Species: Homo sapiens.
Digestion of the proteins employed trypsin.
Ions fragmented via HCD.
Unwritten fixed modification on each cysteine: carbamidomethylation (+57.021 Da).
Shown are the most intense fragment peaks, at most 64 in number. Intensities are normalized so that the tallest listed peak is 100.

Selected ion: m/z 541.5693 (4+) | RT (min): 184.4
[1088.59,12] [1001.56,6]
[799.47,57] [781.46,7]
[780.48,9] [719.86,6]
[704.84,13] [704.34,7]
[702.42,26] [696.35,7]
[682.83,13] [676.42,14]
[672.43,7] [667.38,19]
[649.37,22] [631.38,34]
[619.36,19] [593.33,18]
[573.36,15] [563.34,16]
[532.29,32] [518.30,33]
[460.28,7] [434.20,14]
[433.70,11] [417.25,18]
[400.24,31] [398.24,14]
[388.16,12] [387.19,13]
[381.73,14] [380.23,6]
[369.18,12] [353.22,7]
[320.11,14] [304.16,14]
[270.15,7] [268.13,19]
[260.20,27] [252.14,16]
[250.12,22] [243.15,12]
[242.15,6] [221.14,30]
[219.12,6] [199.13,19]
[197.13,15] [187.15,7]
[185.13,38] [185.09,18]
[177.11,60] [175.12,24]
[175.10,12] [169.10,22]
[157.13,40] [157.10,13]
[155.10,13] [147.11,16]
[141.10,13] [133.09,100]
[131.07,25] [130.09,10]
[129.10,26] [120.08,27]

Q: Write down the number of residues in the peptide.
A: Number of residues: 21.

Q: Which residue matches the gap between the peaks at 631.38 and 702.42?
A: Spacing 71.04 -> alanine (A), residue mass 71.04.

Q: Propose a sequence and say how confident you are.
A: QLGVPATIVVPSTTPALTIER
Chance of being right: 99%

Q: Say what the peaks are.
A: 175.12 (y_1), 242.15 (b_2), 252.14 (PAT-18 internal), 270.15 (PAT internal), 304.16 (y_2), 380.23 (b_4-18), 387.19 (PSTT internal), 398.24 (b_4), 400.24 (y_7^2+), 417.25 (y_3), 518.30 (y_4), 593.33 (y_11^2+), 631.38 (y_5), 649.37 (b_7-18), 667.38 (b_7), 702.42 (y_6), 781.46 (y_7-18), 799.47 (y_7), 1001.56 (y_9), 1088.59 (y_10)

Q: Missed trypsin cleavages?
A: Missed cleavages: none.

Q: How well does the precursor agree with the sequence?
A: By calculation the m/z is 541.5650, which means an error of +7.9 ppm.